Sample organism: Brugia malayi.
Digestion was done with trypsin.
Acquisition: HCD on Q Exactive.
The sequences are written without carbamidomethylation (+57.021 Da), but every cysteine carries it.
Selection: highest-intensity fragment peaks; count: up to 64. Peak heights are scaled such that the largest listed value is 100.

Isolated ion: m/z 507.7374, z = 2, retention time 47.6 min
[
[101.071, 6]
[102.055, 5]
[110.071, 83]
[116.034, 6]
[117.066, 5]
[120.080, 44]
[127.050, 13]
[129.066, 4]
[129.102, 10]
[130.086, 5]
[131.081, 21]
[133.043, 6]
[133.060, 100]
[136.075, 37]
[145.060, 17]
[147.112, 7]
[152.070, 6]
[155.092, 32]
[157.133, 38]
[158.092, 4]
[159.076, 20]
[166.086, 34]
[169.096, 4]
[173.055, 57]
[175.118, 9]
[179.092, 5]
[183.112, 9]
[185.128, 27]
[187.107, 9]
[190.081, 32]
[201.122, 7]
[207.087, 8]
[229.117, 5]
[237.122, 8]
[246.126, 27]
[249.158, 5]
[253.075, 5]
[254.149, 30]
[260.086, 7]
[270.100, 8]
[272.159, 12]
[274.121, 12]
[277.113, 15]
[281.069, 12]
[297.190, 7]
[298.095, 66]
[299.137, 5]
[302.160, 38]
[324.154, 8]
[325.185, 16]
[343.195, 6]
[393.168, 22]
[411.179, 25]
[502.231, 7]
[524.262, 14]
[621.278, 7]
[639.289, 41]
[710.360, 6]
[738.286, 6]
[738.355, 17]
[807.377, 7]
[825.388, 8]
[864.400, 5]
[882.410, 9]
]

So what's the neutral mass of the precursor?
Applying (m/z − 1.00728) × 2 yields 1013.460 Da.

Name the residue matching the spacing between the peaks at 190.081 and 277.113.
The residue matching the gap of 87.032 is serine (S), residue mass 87.032.

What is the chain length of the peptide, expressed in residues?
A total of 9 residues.

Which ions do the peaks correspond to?
133.060: y1, 190.081: y2, 277.113: y3, 298.095: b2, 411.179: b3, 524.262: b4, 639.289: b5, 738.355: b6, 825.388: b7, 882.410: b8, 116.034: y1-NH3, 173.055: y2-NH3, 260.086: y3-NH3, 393.168: b3-H2O, 621.278: b5-H2O, 807.377: b7-H2O, 864.400: b8-H2O, 270.100: a2, 710.360: a6, 117.066: internal SG-CO, 127.050: internal SG-H2O, 145.060: internal SG, 169.096: internal VS-H2O, 187.107: internal VS, 201.122: internal LD-CO, 229.117: internal LD, 246.126: internal CI-CO, 274.121: internal CI, 502.231: internal CILD, 110.071: Imm-H, 133.043: Imm-C(cam)

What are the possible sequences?
1. HCILDVSGN: 0.99